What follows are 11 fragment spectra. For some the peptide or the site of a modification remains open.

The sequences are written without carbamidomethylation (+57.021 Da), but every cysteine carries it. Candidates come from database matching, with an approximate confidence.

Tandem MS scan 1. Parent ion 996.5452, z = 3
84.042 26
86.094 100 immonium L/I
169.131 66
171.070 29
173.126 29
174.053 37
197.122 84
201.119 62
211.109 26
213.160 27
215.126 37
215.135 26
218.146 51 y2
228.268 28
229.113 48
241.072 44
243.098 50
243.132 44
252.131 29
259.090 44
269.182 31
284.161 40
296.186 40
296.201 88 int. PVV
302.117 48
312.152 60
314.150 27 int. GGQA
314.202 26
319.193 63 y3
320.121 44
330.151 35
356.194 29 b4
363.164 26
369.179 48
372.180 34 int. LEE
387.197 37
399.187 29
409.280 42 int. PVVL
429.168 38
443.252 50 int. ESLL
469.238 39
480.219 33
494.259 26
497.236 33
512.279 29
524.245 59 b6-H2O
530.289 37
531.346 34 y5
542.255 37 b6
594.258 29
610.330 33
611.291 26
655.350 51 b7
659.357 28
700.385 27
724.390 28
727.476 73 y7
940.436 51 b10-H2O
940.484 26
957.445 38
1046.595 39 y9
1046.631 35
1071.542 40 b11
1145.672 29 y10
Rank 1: IGGQADLSESLLEEVTSLVEW(+3.99)PVVLTAK
P(correct): 40%
Competing matches: none in contention

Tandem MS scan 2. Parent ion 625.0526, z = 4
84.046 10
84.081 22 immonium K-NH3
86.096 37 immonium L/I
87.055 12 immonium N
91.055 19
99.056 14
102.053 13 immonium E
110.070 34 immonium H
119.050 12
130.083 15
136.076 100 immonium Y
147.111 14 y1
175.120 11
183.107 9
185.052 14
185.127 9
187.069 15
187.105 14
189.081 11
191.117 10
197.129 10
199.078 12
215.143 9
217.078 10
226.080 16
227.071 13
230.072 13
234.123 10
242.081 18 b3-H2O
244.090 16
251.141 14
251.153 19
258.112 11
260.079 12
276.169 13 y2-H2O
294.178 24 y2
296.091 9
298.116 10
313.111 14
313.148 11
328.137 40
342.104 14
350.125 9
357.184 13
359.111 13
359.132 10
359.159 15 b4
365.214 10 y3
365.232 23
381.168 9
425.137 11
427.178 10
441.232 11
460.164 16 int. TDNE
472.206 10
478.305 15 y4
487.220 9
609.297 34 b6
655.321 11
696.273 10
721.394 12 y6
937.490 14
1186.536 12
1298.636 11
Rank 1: GSDVLHW(+3.99)AEGELYVTDNEIAFK
P(correct): 35%
Competing matches: none in contention

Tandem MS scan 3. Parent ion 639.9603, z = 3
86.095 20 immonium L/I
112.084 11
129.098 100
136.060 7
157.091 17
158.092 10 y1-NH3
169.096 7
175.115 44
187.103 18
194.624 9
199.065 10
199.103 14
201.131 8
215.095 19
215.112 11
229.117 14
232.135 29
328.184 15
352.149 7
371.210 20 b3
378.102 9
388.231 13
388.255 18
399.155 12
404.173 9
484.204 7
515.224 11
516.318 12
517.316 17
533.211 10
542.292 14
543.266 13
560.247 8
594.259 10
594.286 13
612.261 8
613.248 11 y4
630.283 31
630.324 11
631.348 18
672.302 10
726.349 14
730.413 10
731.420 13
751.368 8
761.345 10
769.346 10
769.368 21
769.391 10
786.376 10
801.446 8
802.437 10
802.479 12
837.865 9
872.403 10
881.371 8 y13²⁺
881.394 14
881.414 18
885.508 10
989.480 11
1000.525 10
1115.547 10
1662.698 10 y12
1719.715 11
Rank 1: RVDELYRDEEAWT(+79.97)R
P(correct): 45%
Competing matches: RVDELY(+79.97)RDEEAWTR [10%]
The site of the modification is ambiguous.

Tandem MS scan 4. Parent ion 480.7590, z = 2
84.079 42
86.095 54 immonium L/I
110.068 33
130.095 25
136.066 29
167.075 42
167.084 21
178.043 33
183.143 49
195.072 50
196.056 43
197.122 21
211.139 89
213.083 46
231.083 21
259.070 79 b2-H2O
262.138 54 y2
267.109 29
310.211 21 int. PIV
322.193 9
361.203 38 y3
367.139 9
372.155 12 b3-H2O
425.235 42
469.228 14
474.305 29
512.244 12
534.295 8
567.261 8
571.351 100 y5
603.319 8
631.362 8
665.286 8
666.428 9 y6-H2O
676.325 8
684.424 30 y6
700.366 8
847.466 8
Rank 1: EM(+15.99)LPIVDK
P(correct): 50%
Competing matches: EM(+15.99)LPLVDK [50%]
The sequence fits with Ile and with Leu.

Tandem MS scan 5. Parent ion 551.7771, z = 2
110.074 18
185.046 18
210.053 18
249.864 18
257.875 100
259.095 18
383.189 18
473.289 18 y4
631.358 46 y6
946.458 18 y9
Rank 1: GVGEESAIQGR
P(correct): 90%
Competing matches: none in contention

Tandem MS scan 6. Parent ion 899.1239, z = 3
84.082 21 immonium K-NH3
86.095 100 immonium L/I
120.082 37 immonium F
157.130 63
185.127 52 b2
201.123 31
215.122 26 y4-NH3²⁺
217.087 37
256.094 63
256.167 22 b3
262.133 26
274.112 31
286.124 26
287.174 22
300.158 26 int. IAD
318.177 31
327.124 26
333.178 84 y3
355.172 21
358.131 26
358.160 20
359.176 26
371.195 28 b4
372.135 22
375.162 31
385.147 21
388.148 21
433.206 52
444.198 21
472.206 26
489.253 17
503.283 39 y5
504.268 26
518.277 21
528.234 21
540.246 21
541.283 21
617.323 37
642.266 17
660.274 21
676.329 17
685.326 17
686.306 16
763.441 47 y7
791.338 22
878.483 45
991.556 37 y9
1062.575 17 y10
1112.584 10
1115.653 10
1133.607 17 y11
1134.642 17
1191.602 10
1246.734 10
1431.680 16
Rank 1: AIADSEGFSIAGGGDTLAAIDLFGIADK
P(correct): 90%
Competing matches: none in contention

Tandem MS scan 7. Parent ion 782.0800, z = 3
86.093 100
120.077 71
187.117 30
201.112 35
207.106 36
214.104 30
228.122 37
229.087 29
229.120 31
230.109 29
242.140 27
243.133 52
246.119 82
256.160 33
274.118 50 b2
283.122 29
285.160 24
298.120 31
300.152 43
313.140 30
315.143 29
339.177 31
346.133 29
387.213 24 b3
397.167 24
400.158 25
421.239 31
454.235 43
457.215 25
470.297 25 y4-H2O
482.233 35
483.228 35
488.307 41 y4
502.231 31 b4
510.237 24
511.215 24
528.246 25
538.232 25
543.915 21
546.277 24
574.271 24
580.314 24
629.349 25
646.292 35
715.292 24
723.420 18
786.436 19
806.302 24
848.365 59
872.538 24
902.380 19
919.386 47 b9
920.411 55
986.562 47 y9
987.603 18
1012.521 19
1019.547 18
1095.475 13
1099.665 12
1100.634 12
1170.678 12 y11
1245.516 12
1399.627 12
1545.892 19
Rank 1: CIIDSSGDALAAALDVGNIELVK
P(correct): 90%
Competing matches: none in contention

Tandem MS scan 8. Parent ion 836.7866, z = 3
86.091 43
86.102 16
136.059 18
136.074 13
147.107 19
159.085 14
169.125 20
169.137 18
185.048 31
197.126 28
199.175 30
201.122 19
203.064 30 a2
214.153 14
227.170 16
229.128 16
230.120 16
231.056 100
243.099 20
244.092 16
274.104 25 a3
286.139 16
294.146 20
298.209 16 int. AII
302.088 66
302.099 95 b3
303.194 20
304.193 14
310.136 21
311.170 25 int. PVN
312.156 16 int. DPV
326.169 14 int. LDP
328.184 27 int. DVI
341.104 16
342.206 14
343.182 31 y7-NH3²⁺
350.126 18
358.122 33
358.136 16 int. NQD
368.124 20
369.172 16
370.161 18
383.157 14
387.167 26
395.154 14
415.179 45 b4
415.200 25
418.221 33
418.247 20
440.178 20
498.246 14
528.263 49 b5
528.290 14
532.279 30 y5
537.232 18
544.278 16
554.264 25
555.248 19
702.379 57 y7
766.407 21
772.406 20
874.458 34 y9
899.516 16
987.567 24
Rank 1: DDAIIILDPVNQDVITAGLNN(+0.98)GVK
P(correct): 45%
Competing matches: none in contention

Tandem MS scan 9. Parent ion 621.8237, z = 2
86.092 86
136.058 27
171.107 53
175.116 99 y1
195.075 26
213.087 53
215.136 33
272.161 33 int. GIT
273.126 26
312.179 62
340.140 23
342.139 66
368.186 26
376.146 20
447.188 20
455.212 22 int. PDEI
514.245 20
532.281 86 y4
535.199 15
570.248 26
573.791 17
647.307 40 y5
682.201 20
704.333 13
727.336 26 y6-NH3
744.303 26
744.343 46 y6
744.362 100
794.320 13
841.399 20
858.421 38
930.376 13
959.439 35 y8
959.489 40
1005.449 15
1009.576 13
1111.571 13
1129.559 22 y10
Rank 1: LGITNPDEIDR
P(correct): 99%
Competing matches: none in contention

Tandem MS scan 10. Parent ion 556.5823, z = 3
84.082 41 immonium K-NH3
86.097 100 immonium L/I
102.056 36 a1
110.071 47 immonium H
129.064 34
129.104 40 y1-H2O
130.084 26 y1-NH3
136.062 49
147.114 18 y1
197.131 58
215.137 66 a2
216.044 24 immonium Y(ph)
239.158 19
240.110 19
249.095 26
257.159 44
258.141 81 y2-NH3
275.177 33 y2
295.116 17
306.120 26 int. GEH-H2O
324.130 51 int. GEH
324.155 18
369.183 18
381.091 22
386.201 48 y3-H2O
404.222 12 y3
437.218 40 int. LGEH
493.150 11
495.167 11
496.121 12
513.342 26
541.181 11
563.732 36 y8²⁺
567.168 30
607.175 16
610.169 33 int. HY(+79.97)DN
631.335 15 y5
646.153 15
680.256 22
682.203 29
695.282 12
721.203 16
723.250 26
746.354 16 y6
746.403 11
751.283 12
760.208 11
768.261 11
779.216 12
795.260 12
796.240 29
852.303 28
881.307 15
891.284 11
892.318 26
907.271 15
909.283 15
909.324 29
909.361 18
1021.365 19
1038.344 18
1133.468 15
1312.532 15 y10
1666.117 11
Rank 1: EILGEHY(+79.97)DNIEQK
P(correct): 99%
Competing matches: none in contention

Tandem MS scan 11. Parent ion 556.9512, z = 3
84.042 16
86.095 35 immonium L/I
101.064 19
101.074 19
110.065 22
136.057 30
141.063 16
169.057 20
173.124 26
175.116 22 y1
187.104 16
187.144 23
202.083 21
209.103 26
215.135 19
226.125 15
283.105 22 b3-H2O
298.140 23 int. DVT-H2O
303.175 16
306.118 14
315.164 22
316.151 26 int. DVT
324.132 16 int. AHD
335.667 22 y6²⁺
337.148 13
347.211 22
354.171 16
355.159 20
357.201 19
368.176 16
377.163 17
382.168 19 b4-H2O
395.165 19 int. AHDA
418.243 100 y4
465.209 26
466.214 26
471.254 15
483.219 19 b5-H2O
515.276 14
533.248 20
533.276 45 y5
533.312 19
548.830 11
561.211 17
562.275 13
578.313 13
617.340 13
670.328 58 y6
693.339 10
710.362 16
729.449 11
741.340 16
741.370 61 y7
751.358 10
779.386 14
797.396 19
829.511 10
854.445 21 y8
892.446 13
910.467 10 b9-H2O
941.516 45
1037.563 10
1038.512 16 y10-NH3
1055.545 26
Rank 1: QGDVTLNSLAHDAATR
P(correct): 90%
Competing matches: none in contention

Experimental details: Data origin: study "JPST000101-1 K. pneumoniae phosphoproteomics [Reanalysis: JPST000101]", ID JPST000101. The specimen is from Klebsiella pneumoniae. Phosphoproteomics of bacteria using a phosphopeptide enrichment protocol designed to identify over 1000 phosphopeptides from a single bacterial sample, used to define serine/threonine phosphorylation motifs. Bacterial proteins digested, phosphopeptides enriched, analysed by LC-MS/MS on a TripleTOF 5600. enzyme=trypsin. Instrument | TripleTOF 5600.